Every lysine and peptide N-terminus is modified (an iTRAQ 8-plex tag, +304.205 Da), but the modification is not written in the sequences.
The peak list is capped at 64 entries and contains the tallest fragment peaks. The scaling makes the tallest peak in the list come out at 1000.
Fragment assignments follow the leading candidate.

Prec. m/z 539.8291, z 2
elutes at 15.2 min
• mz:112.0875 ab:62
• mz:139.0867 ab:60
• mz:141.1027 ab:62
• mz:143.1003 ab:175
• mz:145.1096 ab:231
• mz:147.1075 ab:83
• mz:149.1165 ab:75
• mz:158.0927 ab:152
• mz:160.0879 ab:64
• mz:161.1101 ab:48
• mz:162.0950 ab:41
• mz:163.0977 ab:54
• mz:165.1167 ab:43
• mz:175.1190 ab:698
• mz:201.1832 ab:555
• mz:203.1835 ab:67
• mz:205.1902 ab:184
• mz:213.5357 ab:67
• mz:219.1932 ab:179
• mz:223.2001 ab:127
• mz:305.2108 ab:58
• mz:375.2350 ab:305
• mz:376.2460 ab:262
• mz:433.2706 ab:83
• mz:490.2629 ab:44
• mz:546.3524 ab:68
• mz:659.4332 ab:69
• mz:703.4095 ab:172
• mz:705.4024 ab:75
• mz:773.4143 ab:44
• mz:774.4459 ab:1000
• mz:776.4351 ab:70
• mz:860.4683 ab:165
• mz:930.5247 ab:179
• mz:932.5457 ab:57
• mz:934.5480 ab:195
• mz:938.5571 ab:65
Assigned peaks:
- 175.1190: y1
- 703.4095: y7
- 376.2460: b1
- 433.2706: b2
- 546.3524: b3
- 659.4332: b4
- 158.0927: y1-NH3
- 112.0875: R-NH3 immonium
- 305.2108: tag ion
Interpretation: AGIIASSR
Confidence: good
Other candidates: none found
PTMs: only the fixed ones
Calculated monoisotopic mass: 1077.6449 Da
Precursor error: -1.2 ppm
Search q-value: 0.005
Order taken from the database: A5-S7

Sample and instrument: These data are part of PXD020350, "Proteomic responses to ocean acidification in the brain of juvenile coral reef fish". This one is from Acanthochromis polyacanthus. The study examines how elevated CO2 (short-term, long-term developmental and inter-generational exposure) affects the brain proteome of 5-week-old juvenile spiny damselfish whose parents were either behaviourally sensitive or tolerant to elevated CO2. Pools of three brains per treatment and parental phenotype were labelled with iTRAQ 8-plex, giving two experiments (two family lines) each mixing four CO2 treatments for two parental phenotypes. Recorded for this sample: material: whole brain; time: juvenile, 5 weeks old; extract: protein, tryptic peptides, SCX fractionated; mixed channels: control and elevated CO2 (short-term, long-term, inter-generational) for sensitive and tolerant parental phenotypes. Protein cleavage by trypsin. These spectra were measured on Q Exactive HF.